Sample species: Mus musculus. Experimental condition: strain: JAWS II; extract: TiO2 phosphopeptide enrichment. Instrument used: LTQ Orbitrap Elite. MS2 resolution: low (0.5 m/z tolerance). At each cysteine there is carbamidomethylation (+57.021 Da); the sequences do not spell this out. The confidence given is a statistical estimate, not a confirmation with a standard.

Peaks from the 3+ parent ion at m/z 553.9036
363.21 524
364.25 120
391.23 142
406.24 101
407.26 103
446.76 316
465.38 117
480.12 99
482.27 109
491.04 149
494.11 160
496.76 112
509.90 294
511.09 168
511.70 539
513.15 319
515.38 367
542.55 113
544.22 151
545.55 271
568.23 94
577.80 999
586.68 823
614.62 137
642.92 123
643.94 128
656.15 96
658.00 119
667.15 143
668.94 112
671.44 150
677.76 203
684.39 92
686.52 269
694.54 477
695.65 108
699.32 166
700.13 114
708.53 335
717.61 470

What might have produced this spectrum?
DFKDVIY[Phospho]LT[Phospho]EEK, 98%

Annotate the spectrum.
577.80: y8²⁺ | 363.21: a3 | 708.53: b11-H3PO4²⁺ | 699.32: y5 or y10²⁺ | 391.23: b3 | 643.94: b10-H3PO4²⁺